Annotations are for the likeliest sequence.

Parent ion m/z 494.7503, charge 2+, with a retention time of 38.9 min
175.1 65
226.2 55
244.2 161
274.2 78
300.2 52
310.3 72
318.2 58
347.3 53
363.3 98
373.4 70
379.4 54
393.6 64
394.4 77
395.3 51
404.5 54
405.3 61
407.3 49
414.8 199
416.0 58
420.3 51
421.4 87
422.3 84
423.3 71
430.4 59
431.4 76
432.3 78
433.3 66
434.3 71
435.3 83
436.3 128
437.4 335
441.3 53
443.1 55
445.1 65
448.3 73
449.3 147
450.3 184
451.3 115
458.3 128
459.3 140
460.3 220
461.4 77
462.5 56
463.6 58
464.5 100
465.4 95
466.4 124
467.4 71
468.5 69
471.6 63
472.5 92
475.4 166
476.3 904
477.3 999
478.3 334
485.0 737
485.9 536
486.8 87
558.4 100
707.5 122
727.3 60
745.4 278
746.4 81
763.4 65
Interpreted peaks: 175.1 a2; 226.2 y2-18; 244.2 y2; 300.2 b3-18; 318.2 b3; 437.4 y8(2+); 558.4 y5; 727.3 b7-18; 745.4 b7; 746.4 b7 iso1
Putative peptide: DSDLGKEPK
Conf.: 0.99
PTMs: none
Theoretical neutral mass: 987.4873 Da
Precursor error: -1.3 ppm
Intensity explained: 14%
Cleavages seen: 4 of 8
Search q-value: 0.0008
Protein match: Leiomodin-1 (LMOD1, P29536)
Residues: 118-126
Taxon: Homo sapiens
Observed mass: 987.486 Da
Stretches of unproven order: S2-D3, G5-E7, P8-K9

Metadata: The sample under study is from Homo sapiens. Recorded for this sample: material: carotid atherosclerotic plaque tissue; clinical group: carotid atherosclerosis; method: SDS-PAGE in-gel tryptic digest, label-free LC-MS/MS; fraction: gel band 6. The protein sample was treated with trypsin for digestion. Tandem mass spectra were obtained by CID. Fragment m/z values are accurate only to about 0.5.